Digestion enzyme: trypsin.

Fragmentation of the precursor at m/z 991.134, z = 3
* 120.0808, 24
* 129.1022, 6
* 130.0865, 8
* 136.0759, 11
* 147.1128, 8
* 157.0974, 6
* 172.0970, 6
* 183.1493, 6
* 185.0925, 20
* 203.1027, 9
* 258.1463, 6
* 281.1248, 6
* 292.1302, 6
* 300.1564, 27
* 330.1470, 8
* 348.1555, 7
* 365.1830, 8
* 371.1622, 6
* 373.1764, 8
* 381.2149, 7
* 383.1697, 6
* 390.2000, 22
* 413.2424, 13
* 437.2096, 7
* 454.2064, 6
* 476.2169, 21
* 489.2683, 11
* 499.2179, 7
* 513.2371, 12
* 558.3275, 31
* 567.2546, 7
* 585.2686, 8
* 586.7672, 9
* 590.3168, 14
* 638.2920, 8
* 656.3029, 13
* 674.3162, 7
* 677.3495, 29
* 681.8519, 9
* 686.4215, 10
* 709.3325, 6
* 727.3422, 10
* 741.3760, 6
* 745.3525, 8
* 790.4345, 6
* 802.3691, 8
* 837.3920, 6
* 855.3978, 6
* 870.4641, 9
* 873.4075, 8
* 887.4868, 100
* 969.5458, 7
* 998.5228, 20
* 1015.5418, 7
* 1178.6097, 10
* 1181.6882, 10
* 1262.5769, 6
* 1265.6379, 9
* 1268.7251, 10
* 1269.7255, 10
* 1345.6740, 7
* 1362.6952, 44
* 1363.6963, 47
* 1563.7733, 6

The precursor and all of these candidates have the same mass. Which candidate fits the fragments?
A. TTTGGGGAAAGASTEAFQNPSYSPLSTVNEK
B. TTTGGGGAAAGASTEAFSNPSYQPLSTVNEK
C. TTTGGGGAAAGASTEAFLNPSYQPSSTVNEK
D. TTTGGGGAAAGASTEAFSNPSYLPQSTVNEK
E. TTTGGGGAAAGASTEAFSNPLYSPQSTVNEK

Result: B, TTTGGGGAAAGASTEAFSNPSYQPLSTVNEK. The b and y ions that match come to 13 for A, 18 for B, 11 for C, 16 for D and 14 for E.

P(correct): 99%
Annotation: y1 +K = 147.11 | y3 +NE = 390.20 | y4 +V = 489.27 | y5 +T = 590.32 | y6 +S = 677.35 | y7 +L = 790.43 | y8 +P = 887.49 | y9 +Q = 1015.54 | y10 +Y = 1178.61 | y11 +S = 1265.64 | y12 +P = 1362.70 | y12 2+ = 681.85 | y14 +SN = 1563.77 | b2 +TT = 203.10 | b9 = 674.32 | b10 +A = 745.35 | b11 +G = 802.37 | b12 +A = 873.41 | y1-H2O = 129.10 | y1-NH3 = 130.09 | y2-H2O = 258.15 | y3-NH3 = 373.18 | y8-NH3 = 870.46 | y9-NH3 = 998.52 | y12-NH3 = 1345.67 | b2-H2O = 185.09 | b8-H2O = 585.27 | b9-H2O = 656.30 | b10-H2O = 727.34 | b12-H2O = 855.40 | YQ internal = 292.13 | EAF-H2O internal = 330.15 | EAF internal = 348.16 | PSYQ internal = 476.22 | F immonium = 120.08 | Y immonium = 136.08 | y12 iso1 = 1363.70